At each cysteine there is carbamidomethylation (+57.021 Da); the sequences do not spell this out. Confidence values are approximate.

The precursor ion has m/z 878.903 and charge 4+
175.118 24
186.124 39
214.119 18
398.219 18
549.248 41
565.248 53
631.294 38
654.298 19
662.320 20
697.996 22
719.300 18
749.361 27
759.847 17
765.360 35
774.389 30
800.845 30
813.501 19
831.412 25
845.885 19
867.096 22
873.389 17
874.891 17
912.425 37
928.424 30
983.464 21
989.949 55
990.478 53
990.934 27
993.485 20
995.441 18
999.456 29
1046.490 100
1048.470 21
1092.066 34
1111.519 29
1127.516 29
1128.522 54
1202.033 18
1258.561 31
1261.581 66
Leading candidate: NVSSEVHEHEIPGGQYTNLYM(+15.99)QAYSLGMADR [very likely, 90%]
Elemental formula: C150H226N42O52S2 | Explained intensity: 47% | Protein's organism: Toxoplasma gondii | Precursor neutral mass: 3511.583 Da
Annotation: [(175.12, "y1"), (186.12, "a2"), (214.12, "b2"), (549.25, "y5"), (631.29, "b11^2"), (698.00, "b19^3"), (749.36, "y7"), (912.43, "y8"), (983.46, "y9"), (989.95, "b18^2"), (999.46, "y26^3"), (1046.49, "b19^2"), (1111.52, "y10"), (1258.56, "y11"), (1261.58, "b11")]

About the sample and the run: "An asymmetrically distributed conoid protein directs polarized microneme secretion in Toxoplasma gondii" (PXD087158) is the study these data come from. This one is from Toxoplasma gondii ME49. Conditions of this sample: extract: streptavidin enrichment of biotinylated proteins, in-gel tryptic digest. The proteins underwent trypsin digestion.